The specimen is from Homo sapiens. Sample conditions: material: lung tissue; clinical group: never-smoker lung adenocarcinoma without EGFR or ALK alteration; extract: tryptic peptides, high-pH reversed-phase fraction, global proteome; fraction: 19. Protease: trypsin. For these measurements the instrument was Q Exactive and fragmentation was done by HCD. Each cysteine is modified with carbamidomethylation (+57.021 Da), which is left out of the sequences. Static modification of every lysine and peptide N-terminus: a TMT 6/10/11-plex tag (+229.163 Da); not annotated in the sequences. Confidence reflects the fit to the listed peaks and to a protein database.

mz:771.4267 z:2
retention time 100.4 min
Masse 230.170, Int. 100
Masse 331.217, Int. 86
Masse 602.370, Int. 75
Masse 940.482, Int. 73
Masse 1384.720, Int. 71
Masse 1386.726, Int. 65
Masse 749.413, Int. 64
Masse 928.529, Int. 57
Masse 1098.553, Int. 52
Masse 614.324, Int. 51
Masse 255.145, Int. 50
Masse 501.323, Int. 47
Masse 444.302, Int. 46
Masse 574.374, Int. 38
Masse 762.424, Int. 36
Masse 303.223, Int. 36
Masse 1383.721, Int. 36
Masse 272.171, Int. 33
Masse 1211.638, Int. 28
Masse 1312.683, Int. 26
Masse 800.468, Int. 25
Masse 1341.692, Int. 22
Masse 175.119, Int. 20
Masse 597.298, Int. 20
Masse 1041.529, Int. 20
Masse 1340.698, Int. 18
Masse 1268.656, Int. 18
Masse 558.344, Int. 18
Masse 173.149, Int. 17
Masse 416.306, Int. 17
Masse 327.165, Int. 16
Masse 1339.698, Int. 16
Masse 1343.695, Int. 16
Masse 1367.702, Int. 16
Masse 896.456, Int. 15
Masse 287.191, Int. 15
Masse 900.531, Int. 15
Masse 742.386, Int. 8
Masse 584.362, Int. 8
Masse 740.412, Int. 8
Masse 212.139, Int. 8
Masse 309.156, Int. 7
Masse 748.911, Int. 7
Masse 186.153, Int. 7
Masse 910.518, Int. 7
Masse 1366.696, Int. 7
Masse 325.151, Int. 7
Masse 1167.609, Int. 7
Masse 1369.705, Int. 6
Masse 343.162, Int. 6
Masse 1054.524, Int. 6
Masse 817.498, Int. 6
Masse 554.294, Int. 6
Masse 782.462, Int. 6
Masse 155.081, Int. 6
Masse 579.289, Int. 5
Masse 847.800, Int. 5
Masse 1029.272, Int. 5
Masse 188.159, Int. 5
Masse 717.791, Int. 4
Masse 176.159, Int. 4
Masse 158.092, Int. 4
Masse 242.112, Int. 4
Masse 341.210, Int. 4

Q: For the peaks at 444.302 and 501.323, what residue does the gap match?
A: Measured gap 57.021 versus residue mass 57.021: a match to glycine (G).

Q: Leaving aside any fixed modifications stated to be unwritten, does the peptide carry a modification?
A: No, none to report.

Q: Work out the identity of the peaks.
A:
m/z 175.119: y1 +R
m/z 272.171: y2 +P
m/z 614.324: y6
m/z 742.386: y7 +Q
m/z 940.482: y9 +PT
m/z 1041.529: y10 +T
m/z 1098.553: y11 +G
m/z 1211.638: y12 +L
m/z 331.217: b1 +T
m/z 444.302: b2 +L
m/z 501.323: b3 +G
m/z 602.370: b4 +T
m/z 800.468: b6 +PT
m/z 928.529: b7 +Q
m/z 158.092: y1-17
m/z 255.145: y2-17
m/z 597.298: y6-17
m/z 584.362: b4-18
m/z 782.462: b6-18
m/z 910.518: b7-18
m/z 303.223: a1
m/z 416.306: a2
m/z 574.374: a4
m/z 900.531: a7
m/z 762.424: p-18(2+)
m/z 155.081: int(PG)
m/z 242.112: int(PGS)
m/z 309.156: int(PTQ-18)
m/z 327.165: int(PTQ)
m/z 343.162: int(PGST)
m/z 230.170: intact tag

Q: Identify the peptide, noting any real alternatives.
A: TLGTPTQPGSTPR, confident, 99%

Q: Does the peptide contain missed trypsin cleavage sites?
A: No.

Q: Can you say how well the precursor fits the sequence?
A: The deviation from the calculated m/z of 771.4279 is -1.5 ppm.

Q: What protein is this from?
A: Nucleoporin NUP35 (NUP35, Q8NFH5), residues 270 to 282.

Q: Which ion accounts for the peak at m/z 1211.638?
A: The ion y12 accounts for m/z 1211.638: the last 12 residues (LGTPTQPGSTPR), charge 1+.